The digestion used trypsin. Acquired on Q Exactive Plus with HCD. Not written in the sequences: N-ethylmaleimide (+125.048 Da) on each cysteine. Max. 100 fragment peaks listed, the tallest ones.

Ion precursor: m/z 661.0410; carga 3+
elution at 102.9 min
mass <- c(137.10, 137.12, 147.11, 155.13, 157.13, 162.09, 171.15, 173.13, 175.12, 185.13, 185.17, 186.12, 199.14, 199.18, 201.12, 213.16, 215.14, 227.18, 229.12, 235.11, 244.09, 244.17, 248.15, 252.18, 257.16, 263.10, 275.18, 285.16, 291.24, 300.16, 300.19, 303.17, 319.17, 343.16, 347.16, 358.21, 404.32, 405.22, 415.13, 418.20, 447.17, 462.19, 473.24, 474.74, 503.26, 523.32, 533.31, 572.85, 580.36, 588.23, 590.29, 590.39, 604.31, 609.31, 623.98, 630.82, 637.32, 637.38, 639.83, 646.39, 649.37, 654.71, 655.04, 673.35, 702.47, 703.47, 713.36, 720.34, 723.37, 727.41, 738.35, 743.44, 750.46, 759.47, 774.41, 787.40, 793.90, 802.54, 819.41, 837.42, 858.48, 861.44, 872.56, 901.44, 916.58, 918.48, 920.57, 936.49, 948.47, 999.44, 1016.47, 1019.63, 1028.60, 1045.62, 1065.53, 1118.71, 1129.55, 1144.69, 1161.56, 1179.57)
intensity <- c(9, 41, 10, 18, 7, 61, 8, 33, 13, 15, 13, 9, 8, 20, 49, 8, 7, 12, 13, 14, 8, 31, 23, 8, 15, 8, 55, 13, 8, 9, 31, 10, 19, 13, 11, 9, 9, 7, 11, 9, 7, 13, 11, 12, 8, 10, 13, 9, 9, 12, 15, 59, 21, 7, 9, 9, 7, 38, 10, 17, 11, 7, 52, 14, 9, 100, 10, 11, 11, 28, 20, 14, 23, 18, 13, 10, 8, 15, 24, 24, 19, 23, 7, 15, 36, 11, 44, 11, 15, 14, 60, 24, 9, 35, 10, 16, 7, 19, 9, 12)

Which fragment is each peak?
y1 (155.13), y2 (291.24), y3 (404.32), y5 (590.39), y6 (703.47), y7 (802.54), y8 (916.58), y9 (1045.62), y9(2+) (523.32), y10 (1144.69), y10(2+) (572.85), y15(2+) (858.48), b5 (609.31), b6 (738.35), b7 (837.42), b8 (936.49), b9 (1065.53), b10 (1179.57), b10(2+) (590.29), b11(2+) (639.83), y1-H2O (137.12), y9-NH3 (1028.60), b2-H2O (248.15), b6-H2O (720.34), b7-H2O (819.41), b8-H2O (918.48), b10-H2O (1161.56), b11-H2O(2+) (630.82), precursor-H2O(3+) (655.04), internal-IGE (300.16), internal-VEN (343.16)

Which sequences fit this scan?
EK(+8)NTQEVVENVIGELK(+8)K(+8) (99%)

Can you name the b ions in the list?
b5, b6, b7, b8, b9, b10 and b11.

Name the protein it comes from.
AT21416p (Past1, Q8T8W3), residues 14 to 30.

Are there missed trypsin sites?
None present.

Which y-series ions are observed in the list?
y1, y2, y3, y5, y6, y7, y8, y9, y10 and y15.